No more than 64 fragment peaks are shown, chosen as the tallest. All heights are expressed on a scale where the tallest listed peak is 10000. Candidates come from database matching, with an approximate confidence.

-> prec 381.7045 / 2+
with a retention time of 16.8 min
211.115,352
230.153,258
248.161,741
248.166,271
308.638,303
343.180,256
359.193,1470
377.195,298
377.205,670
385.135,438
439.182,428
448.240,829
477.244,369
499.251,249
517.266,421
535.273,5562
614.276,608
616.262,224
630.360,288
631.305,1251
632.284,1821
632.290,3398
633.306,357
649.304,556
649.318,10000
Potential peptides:
1. LNSAETK	0.99
Modifications: none
Molecular formula: C31H55N9O13
Calculated mass: 761.3919 Da
Mass error: +3.3 ppm
Intensity explained: 78%
Protein: Capsid and scaffold protein (A0A6M4B771)
Location: 173-179
Residues whose order the peaks leave open: T6-K7
What each peak is: {"y2": 248.16, "y3": 377.21, "y4": 448.24, "y5": 535.27, "y6": 649.32, "y2-H2O": 230.15, "y3-H2O": 359.19, "y5-H2O": 517.27, "y6-H2O": 631.31, "y6-NH3": 632.29}

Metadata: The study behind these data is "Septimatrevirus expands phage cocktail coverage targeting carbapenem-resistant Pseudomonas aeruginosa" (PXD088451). Proteins were digested with trypsin. Measurements were performed with timsTOF HT as the instrument.